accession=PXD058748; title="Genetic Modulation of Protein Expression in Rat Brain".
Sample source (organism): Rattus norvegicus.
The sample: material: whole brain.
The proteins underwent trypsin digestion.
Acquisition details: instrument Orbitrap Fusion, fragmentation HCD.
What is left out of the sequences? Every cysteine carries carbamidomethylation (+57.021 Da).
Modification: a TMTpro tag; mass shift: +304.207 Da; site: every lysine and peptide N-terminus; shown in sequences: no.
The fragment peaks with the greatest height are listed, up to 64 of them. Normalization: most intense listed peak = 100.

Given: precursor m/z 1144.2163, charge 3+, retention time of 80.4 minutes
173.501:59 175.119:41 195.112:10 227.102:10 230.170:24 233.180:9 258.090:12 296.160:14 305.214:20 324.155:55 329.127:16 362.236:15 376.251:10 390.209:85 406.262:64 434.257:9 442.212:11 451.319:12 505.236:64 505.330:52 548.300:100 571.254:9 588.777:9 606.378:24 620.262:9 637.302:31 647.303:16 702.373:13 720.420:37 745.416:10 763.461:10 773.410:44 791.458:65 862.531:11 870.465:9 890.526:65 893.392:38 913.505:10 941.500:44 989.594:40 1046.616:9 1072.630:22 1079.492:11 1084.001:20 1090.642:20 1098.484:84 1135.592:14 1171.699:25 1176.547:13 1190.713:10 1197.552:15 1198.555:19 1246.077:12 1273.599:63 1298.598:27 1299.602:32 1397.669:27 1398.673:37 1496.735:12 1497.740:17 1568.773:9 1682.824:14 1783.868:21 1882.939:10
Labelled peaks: y1 175.119, y7 893.392, y9 1079.492, y10 1176.547, y10^2 588.777, y11 1273.599, y11^2 637.302, y19^2 1084.001, b1 376.251, b3 548.300, b5 702.373, b6 773.410, b7 870.465, b8 941.500, a6 745.416, a8 913.505, int(PPE) 324.155, int(PCA) 329.127, int(PCAL) 442.212, int(PCALE) 571.254, int(PPEPPE) 647.303, tag ion 305.214
Potential peptides:
- AGDPGAPAPPEPPEPCALEPPSVGPCQFER | fairly high, 90%
Chemical formula: C144[13C]7H229N37[15N]2O48S2
Calculated monoisotopic mass: 3429.6294 Da
Mass error: -0.7 ppm
Explained intensity: 34%
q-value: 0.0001
Taxon: Rattus norvegicus
Observed mass: 3429.627 Da
Residues the ladder does not order: G2-D3, P4-G5, P9-E11, P12-E19, S22-V23, G24-E29